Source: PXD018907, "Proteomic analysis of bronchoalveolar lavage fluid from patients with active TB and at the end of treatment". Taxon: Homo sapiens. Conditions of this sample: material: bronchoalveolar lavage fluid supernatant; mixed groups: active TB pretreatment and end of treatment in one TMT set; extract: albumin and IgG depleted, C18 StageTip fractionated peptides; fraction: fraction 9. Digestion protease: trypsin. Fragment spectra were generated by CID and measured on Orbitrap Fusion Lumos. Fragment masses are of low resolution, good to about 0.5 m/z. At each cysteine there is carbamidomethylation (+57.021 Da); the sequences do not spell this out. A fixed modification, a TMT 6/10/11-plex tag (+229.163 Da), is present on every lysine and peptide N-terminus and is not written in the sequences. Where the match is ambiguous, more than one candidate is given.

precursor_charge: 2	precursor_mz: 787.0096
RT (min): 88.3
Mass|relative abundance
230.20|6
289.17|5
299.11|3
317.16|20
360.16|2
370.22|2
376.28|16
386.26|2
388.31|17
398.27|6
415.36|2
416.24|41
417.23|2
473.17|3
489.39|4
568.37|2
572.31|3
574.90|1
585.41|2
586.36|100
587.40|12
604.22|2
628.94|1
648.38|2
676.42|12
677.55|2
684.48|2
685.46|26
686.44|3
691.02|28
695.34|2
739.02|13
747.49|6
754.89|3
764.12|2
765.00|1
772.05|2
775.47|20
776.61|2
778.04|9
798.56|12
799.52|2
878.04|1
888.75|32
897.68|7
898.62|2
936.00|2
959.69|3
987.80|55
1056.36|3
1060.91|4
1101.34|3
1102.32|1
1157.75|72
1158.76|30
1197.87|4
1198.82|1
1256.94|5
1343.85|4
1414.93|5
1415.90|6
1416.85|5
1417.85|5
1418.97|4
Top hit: SVPYVIVPLK
Certainty: 0.99
Elemental formula: C71[13C]8H131N13[15N]2O17; Calculated mass: 1572.0056 Da; Error: -0.6 ppm; Backbone bonds with an ion: 8 of 9; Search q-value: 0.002; Taxon: Homo sapiens; Observed mass: 1572.005 Da
Peak identities:
* 586.36 = y3
* 1157.75 = y8
* 987.80 = b7
* 416.24 = b2
* 1158.76 = y8 M+1
* 685.46 = y4
* 775.47 = b5
* 317.16 = b1
* 388.31 = a2
* 376.28 = y1
* 798.56 = y5
* 587.40 = y3 M+1
* 676.42 = b4
* 778.04 = precursor-18^2+
* 897.68 = y6
* 747.49 = a5
* 398.27 = b2-18
* 1256.94 = y9
* 289.17 = a1
* 489.39 = y2
* 1197.87 = b9
* 686.44 = y4 M+1
* 959.69 = a7
* 417.23 = b2 M+1
* 648.38 = a4
* 776.61 = b5 M+1
* 898.62 = y6 M+1
* 677.55 = b4 M+1
* 568.37 = y3-18
* 799.52 = y5 M+1
* 1198.82 = b9 M+1